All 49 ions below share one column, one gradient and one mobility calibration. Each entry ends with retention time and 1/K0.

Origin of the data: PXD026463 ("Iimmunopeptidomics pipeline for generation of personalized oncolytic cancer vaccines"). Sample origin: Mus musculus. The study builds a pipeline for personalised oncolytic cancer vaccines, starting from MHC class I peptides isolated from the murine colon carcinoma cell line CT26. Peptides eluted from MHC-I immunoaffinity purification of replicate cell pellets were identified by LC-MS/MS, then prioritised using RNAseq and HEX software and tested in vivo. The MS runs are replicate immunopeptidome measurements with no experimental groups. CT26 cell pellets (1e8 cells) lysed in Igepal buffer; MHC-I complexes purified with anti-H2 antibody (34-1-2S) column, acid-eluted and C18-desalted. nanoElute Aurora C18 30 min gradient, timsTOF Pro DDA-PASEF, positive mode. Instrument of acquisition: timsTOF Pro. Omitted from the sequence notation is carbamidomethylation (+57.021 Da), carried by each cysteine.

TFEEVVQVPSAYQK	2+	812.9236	20.5	1.071
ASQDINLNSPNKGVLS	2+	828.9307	17.4	1.096
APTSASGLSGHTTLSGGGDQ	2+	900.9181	13.6	1.110
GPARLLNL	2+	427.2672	19.7	0.800
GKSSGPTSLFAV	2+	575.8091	21.0	0.912
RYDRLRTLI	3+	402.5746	16.0	0.755
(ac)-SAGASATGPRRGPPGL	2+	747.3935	14.0	1.080
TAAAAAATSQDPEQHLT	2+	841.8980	13.6	1.093
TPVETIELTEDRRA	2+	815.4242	15.9	1.106
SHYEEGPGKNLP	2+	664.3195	11.2	0.974
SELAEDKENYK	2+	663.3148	9.5	0.962
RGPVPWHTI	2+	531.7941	15.3	0.883
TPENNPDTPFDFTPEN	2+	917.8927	24.4	1.110
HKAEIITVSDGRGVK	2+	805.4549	10.1	1.140
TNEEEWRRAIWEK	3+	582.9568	16.0	0.850
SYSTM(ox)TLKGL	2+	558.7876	15.9	0.902
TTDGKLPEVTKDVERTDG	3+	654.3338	13.7	0.949
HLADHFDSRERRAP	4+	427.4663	9.3	0.792
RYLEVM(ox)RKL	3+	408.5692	11.0	0.772
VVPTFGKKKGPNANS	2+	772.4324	9.3	1.103
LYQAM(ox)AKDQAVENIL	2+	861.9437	20.3	1.121
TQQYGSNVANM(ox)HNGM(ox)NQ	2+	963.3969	9.9	1.164
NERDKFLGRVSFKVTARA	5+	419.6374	16.3	0.801
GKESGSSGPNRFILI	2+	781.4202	19.9	1.041
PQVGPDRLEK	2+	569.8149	14.8	0.939
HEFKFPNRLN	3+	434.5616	14.1	0.775
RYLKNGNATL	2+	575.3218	10.1	0.948
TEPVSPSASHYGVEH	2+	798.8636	12.1	1.057
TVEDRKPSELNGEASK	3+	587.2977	9.4	0.864
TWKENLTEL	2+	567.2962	19.8	0.912
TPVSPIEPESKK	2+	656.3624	11.2	1.003
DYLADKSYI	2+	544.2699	19.7	0.890
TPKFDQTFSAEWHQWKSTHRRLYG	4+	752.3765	19.7	0.991
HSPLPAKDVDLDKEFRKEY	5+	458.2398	16.8	0.810
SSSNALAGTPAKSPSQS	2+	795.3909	11.2	1.053
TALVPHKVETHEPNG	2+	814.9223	10.7	1.127
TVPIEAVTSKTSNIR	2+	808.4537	15.7	1.131
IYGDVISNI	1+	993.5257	24.5	1.095
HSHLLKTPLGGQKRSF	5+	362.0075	10.9	0.746
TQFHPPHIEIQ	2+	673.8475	17.5	0.966
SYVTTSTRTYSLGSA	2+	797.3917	16.3	1.066
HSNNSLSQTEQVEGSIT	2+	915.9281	15.5	1.122
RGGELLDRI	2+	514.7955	15.3	0.872
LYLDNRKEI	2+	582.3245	13.8	0.959
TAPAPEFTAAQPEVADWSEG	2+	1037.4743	25.3	1.209
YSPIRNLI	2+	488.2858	20.3	0.847
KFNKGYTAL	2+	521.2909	11.2	0.898
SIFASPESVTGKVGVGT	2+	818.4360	21.5	1.081
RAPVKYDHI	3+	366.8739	9.2	0.769